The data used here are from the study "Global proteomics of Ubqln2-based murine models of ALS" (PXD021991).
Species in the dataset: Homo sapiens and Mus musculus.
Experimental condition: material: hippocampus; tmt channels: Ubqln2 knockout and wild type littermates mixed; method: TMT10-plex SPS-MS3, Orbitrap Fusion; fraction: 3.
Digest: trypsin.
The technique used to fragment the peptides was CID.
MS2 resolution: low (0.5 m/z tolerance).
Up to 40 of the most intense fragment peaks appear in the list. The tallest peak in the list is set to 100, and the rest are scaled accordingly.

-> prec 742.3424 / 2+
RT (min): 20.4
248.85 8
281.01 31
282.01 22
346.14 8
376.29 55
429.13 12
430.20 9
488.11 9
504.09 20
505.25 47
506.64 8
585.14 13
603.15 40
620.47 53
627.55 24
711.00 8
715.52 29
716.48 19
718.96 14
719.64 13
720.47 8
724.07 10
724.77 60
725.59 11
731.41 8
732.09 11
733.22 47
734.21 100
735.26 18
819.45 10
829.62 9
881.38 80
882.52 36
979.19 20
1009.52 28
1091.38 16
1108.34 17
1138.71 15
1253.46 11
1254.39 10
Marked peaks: 346.14 (b(3)); 376.29 (y(1)); 488.11 (y(2)-NH3); 505.25 (y(2)); 585.14 (b(5)-H2O); 603.15 (b(5)); 620.47 (y(3)); 627.55 (y(8)^2); 732.09 (b(6)-H2O); 733.22 (p-H2O^2); 734.21 (y(4)); 735.26 (y(4) isotope); 881.38 (y(5)); 882.52 (y(5) isotope); 979.19 (b(8)); 1009.52 (y(6)); 1091.38 (b(9)-NH3); 1108.34 (b(9)); 1138.71 (y(7)); 1253.46 (y(8)); 1254.39 (y(8) isotope)
Peptide candidates:
  TEDEQFNDEK[TMT6plex]	almost certain
Modifications: a TMT 6/10/11-plex tag on K10
Elemental formula: C59[13C]4H95N14[15N]O26
Calculated monoisotopic mass: 1482.6677 Da
Precursor error: +1.7 ppm
Explained intensity: 68%
Bonds covered: 8 of 9
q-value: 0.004
Neutral mass: 1482.670 Da